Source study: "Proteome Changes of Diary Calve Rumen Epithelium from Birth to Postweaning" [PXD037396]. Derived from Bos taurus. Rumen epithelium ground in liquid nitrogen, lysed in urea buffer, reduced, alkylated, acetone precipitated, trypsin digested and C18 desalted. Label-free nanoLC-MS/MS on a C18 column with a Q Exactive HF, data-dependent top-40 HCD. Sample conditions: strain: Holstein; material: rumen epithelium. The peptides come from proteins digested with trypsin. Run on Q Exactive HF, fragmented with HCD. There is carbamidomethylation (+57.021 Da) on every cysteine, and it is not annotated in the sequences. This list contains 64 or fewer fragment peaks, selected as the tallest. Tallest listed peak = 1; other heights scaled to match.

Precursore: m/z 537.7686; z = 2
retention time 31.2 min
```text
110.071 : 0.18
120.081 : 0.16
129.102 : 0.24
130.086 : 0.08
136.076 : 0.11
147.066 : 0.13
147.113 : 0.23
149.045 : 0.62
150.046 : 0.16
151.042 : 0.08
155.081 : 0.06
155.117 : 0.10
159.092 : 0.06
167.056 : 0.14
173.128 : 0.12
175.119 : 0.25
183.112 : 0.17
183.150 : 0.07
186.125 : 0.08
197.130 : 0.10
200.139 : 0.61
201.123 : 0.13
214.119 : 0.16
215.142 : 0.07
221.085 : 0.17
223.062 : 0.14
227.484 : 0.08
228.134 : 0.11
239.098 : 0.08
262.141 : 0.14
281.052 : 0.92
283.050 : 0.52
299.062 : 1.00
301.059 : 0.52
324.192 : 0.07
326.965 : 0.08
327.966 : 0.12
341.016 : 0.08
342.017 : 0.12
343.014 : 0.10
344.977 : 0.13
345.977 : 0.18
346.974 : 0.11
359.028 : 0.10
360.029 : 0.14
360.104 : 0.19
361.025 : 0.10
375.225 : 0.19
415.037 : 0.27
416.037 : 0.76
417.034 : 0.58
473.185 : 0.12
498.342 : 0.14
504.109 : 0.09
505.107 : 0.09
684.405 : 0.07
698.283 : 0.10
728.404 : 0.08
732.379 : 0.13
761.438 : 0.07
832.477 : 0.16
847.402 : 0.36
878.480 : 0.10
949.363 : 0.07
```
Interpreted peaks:
147.113	y1
262.141	y2
375.225	y3
732.379	y6
847.402	y7
228.134	b2
129.102	y1-H2O
130.086	y1-NH3
200.139	a2
Assignment: NLDDEILDK [fairly confident]
Modifications: none; Molecular formula: C45H75N11O19; Precursor mass error: -1.3 ppm; Cleavages seen: 5 of 8; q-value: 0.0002; From protein: Sulfotransferase 1B1 (SULT1B1, Q3T0Y3)